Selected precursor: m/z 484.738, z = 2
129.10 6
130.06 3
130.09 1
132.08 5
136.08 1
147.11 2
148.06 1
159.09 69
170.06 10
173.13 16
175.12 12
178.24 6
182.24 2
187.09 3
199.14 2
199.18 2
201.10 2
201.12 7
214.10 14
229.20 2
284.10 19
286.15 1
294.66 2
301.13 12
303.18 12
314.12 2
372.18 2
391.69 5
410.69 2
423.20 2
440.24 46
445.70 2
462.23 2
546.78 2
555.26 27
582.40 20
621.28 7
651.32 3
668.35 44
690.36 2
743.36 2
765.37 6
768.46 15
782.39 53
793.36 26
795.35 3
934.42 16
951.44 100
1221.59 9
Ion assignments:
mz,ion
175.12,y1
303.18,y2
440.24,y3
555.26,y4
668.35,y5
782.39,y6
391.69,y6++
301.13,b2
286.15,y2-NH3
651.32,y5-NH3
765.37,y6-NH3
284.10,b2-NH3
159.09,imm W
Candidate: WNLDHQR - high
PTMs: none | Formula: C42H61N15O12 | Calculated monoisotopic mass: 967.4624 Da | Intensity explained: 51% | Bonds covered: 6 of 6 | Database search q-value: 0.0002 | Protein's organism: Trichoplusia ni

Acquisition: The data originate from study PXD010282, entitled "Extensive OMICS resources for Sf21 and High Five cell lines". Species in the dataset: Spodoptera frugiperda and Trichoplusia ni. Recorded for this sample: strain: High Five; material: cells; extract: tryptic peptides, high pH reversed-phase prefractionated; method: MaxQuant Andromeda peak list, HCD FTMS. Protease used: trypsin. The software merged each recognised isotope cluster into one peak at charge 1.